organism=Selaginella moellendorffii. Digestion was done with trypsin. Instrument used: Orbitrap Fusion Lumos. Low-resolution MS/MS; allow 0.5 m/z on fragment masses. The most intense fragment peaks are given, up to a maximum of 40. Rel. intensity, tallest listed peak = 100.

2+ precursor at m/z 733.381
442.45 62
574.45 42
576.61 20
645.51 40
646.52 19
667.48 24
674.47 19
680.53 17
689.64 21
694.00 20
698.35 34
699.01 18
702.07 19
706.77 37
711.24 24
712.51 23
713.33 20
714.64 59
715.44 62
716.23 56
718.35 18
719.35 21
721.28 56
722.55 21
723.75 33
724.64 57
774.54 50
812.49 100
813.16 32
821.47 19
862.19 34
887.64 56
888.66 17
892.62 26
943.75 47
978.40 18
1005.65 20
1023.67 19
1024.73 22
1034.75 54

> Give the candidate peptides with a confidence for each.
SSGSLFLEAPVSGSK (0.99)

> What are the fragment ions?
574.45: y6
645.51: y7
774.54: y8
887.64: y9
1034.75: y10
821.47: b8
892.62: b9
674.47: b7-H2O
724.64: precursor-H2O++
888.66: y9 isotope

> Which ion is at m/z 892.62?
m/z 892.62 corresponds to b9, i.e. the first 9 residues (SSGSLFLEA), charge 1+.

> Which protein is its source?
SHSP domain-containing protein (SELMODRAFT_440437, D8RBR7), residues 244 to 258; it is shared, with other genes numbering 1.

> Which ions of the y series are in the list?
y6, y7, y8, y9 and y10.